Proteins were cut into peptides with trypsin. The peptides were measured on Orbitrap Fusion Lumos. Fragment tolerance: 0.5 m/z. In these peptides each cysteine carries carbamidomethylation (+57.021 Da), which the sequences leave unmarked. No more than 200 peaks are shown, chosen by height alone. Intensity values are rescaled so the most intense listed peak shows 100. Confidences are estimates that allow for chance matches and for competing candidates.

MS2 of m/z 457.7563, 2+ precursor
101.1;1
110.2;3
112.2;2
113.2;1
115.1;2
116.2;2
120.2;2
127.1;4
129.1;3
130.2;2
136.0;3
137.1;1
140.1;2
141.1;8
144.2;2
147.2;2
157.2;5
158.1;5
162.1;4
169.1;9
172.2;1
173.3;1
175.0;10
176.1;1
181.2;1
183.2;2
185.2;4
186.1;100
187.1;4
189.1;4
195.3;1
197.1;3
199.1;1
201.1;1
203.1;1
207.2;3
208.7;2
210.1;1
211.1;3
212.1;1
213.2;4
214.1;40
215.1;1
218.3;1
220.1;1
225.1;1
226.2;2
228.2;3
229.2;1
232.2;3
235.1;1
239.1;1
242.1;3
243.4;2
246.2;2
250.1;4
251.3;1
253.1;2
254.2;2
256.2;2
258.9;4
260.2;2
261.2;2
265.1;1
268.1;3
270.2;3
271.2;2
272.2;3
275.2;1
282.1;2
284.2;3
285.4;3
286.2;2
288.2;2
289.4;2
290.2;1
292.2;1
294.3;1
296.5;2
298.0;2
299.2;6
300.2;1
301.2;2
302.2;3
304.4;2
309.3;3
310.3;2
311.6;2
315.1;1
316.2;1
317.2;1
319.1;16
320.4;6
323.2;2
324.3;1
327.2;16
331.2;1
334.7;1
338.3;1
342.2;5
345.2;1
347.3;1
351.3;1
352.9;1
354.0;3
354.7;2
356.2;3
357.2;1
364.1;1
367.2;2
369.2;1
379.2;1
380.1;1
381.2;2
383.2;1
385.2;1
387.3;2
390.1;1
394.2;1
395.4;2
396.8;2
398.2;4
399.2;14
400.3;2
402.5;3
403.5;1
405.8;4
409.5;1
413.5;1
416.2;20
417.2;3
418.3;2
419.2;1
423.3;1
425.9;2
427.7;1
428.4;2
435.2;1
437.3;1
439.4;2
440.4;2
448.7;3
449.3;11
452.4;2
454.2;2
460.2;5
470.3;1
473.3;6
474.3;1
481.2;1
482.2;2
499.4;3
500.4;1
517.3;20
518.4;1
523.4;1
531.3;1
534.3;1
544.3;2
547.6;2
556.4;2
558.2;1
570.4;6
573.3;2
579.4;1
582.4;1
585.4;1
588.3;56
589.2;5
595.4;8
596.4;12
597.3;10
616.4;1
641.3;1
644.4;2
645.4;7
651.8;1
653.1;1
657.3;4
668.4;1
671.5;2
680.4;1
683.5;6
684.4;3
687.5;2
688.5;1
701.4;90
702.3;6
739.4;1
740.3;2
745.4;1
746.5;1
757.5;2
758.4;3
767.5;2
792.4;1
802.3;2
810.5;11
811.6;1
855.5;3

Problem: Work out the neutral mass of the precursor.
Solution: That works out to 913.498 Da: (m/z − 1.00728) × 2.

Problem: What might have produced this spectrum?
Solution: {"NVLATPSGR": 0.99}

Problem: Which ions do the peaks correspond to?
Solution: 175.0 (y1 +R); 232.2 (y2 +G); 319.1 (y3 +S); 416.2 (y4 +P); 517.3 (y5 +T); 588.3 (y6 +A); 701.4 (y7 +L); 214.1 (b2 +NV); 327.2 (b3 +L); 596.4 (b6 +ATP); 740.3 (b8 +SG); 157.2 (y1-H2O); 158.1 (y1-NH3); 301.2 (y3-H2O); 302.2 (y3-NH3); 399.2 (y4-NH3); 570.4 (y6-H2O); 197.1 (b2-NH3); 309.3 (b3-H2O); 186.1 (a2); 299.2 (a3); 400.3 (y4-NH3 13C); 417.2 (y4 13C); 518.4 (y5 13C); 589.2 (y6 13C); 702.3 (y7 13C)

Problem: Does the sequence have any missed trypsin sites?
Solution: None were missed.